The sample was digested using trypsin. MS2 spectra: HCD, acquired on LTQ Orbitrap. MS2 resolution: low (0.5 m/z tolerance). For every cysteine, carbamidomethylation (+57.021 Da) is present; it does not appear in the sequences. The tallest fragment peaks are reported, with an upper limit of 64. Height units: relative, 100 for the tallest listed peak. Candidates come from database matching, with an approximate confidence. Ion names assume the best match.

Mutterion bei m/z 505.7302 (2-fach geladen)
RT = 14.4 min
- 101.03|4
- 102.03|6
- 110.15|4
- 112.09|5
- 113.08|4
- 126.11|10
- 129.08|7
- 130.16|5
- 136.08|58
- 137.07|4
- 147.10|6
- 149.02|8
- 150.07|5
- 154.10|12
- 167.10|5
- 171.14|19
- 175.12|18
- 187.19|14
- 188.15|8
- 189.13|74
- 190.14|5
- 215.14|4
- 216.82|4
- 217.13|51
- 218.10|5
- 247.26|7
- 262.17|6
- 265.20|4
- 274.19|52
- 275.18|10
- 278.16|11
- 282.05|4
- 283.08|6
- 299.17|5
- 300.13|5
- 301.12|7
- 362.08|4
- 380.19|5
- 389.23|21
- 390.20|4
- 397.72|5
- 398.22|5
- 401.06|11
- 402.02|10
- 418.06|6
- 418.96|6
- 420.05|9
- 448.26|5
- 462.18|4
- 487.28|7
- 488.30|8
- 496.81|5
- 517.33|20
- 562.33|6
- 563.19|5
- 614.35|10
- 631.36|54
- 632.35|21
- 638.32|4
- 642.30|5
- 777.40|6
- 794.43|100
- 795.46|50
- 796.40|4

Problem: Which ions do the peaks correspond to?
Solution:
imm. Y: 136.08
y(1): 175.12
a(2): 189.13
b(2): 217.13
y(2): 274.19
b(3)-H2O: 362.08
b(3): 380.19
y(3): 389.23
y(3) isotope: 390.20
y(6)++: 397.72
precursor-H2O++: 496.81
y(4): 517.33
y(5)-NH3: 614.35
y(5): 631.36
y(5) isotope: 632.35
y(6)-NH3: 777.40
y(6): 794.43
y(6) isotope: 795.46

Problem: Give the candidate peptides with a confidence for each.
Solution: SEYNQDVR (confident)

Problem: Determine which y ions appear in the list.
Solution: y1, y2, y3, y4, y5 and y6.

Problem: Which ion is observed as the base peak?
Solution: m/z 794.43 is labelled y(6), which refers to the last 6 residues (YNQDVR), charge 1+.

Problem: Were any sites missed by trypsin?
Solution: It has none.